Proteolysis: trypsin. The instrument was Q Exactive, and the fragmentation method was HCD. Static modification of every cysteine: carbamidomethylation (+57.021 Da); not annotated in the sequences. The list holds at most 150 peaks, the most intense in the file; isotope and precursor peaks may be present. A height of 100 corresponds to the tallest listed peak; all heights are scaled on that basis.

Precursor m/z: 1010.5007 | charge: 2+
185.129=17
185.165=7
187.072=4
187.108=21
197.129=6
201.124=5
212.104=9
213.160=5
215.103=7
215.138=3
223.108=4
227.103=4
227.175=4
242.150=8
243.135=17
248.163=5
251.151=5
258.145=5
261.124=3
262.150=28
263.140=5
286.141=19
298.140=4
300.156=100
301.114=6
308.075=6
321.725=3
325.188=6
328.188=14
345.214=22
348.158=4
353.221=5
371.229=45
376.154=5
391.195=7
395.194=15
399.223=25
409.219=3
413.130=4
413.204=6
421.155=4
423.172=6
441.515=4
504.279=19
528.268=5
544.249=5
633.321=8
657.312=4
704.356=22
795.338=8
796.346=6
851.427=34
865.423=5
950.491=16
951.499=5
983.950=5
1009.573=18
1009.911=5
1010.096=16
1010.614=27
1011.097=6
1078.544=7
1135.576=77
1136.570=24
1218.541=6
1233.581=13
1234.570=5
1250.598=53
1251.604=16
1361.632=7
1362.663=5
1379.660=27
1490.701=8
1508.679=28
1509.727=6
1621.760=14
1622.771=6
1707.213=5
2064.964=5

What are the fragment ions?
262.150: y2 +SR, 391.195: y3 +E, 504.279: y4 +L, 633.321: y5 +E, 704.356: y6 +A, 851.427: y7 +F, 950.491: y8 +V, 1078.544: y9 +Q, 1135.576: y10 +G, 1250.598: y11 +N[Deamidated], 1379.660: y12 +E, 1508.679: y13 +E, 1621.760: y14 +I, 185.129: b2 +LA, 300.156: b3 +D, 399.223: b4 +V, 1233.581: y11-17, 1361.632: y12-18, 1490.701: y13-18, 371.229: a4, 185.165: internal-VI-28, 187.072: internal-AD, 187.108: internal-DV-28, 213.160: internal-VI, 215.103: internal-DV, 215.138: internal-IE-28, 243.135: internal-IE, 286.141: internal-ADV, 301.114: internal-N[Deamidated]GQ, 328.188: internal-DVI, 348.158: internal-FAE, 951.499: y8 isotope, 1136.570: y10 isotope, 1251.604: y11 isotope, 1622.771: y14 isotope

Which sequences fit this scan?
LADVIEEN[Deamidated]GQVFAELESR
ID confidence: 99%
Other possibilities: none

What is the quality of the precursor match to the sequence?
The calculated value is m/z 1010.4971, and the resulting error is +3.6 ppm.

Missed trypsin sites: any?
None.

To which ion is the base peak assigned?
It is b3 at m/z 300.156: the first 3 residues (LAD), charge 1+.